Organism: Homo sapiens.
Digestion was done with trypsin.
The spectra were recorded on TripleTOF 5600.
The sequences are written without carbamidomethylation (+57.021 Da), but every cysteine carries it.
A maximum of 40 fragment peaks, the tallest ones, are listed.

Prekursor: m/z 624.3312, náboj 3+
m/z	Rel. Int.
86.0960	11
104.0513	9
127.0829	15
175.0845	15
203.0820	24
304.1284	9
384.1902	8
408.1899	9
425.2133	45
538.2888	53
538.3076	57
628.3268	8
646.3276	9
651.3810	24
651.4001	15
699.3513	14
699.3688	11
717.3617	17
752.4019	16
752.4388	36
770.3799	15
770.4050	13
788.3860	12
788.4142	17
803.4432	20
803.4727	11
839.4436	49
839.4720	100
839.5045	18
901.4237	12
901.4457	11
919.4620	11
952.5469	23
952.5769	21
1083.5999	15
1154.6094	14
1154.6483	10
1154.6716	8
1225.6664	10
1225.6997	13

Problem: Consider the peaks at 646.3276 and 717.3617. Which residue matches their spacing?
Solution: A difference of 71.0341 is observed; it matches alanine (A), residue mass 71.0371.

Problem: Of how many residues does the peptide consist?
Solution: It contains 18 residues.

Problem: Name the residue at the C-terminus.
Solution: It is arginine (R).

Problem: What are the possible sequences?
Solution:
* AMTTGAIAAMLSTILYSR - 99%

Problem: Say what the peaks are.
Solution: 86.0960 immonium L/I, 104.0513 immonium M, 203.0820 b2, 304.1284 b3, 408.1899 y3-NH3, 425.2133 y3, 538.3076 y4, 646.3276 b7, 651.3810 y5, 699.3513 b8-H2O, 717.3617 b8, 752.4388 y6, 770.3799 b9-H2O, 788.3860 b9, 839.4720 y7, 901.4237 b10-H2O, 952.5469 y8, 1083.5999 y9, 1154.6094 y10, 1225.6664 y11

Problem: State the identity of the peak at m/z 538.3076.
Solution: The ion observed at m/z 538.3076 is y4. It represents the last 4 residues (LYSR), charge 1+.